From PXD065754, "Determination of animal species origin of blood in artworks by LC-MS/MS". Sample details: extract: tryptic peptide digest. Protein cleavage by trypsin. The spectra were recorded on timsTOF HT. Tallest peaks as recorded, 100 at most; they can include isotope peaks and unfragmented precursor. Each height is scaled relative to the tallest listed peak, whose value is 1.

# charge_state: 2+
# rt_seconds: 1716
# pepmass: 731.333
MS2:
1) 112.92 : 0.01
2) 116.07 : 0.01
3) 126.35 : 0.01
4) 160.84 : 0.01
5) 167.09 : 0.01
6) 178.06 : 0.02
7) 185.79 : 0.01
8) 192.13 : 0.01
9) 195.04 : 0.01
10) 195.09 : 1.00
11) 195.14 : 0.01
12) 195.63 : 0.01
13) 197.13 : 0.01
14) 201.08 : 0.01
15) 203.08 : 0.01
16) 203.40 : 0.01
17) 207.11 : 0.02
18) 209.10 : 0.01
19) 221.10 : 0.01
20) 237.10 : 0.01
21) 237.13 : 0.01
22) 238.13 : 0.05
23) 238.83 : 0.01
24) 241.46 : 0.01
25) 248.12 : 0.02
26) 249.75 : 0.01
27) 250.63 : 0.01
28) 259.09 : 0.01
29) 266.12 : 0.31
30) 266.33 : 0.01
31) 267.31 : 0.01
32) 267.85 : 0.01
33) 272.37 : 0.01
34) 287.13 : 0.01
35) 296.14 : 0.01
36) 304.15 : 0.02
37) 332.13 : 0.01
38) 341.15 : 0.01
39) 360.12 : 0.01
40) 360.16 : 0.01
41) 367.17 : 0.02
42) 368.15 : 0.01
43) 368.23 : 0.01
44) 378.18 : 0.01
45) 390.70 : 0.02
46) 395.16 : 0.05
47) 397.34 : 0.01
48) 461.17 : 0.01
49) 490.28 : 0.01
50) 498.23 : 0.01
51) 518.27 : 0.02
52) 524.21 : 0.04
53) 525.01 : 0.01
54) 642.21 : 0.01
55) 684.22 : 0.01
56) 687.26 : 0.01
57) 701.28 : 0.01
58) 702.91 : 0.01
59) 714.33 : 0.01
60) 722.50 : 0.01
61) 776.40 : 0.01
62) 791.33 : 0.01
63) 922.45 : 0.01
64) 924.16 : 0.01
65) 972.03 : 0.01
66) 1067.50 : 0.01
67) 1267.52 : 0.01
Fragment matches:
ion	m/z
y9	1067.50
b2 +GH	195.09
b3 +A	266.12
b4 +E	395.16
b5 +E	524.21
b6 +Y	687.26
y2-NH3	287.13
b3-H2O	248.12
a2	167.09
a3	238.13
a4	367.17
int. HA	209.10
Candidate sequences:
1. GHAEEYGAETLER - 0.50